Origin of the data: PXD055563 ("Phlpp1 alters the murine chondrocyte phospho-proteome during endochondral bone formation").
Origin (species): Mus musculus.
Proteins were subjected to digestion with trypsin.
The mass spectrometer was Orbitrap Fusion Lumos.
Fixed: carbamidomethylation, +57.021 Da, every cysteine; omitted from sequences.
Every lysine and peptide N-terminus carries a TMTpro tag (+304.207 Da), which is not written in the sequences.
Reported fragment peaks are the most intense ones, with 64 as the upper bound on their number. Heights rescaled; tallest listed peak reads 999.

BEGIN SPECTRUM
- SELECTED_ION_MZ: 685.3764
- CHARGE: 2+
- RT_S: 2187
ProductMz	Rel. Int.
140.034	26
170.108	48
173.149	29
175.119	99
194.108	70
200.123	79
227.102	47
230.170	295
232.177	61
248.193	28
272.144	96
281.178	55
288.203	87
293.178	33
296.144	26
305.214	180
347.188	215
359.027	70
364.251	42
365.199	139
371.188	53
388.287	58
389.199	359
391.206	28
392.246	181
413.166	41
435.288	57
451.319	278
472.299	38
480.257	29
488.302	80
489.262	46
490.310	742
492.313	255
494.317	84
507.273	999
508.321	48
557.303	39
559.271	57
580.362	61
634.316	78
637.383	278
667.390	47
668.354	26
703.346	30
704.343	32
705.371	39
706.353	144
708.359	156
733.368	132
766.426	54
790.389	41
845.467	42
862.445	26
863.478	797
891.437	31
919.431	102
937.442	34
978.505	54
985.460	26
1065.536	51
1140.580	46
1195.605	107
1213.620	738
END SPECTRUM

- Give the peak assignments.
  451.319 [y1 +K], 580.362 [y2 +E], 637.383 [y3 +G], 766.426 [y4 +E], 863.478 [y5 +P], 978.505 [y6 +D], 392.246 [b1 +S], 507.273 [b2 +D], 733.368 [b4 +PE], 790.389 [b5 +G], 919.431 [b6 +E], 845.467 [y5-H2O], 489.262 [b2-H2O], 364.251 [a1], 705.371 [a4], 891.437 [a6], 413.166 [internal PEGE], 305.214 [intact tag]

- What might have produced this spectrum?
  SDPEGEK, confident, 99%

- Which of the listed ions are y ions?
  y1, y2, y3, y4, y5 and y6.

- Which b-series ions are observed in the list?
  b1, b2, b4, b5 and b6.

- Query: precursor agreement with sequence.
  The calculated value is m/z 685.3764, and the resulting error is 0.0 ppm.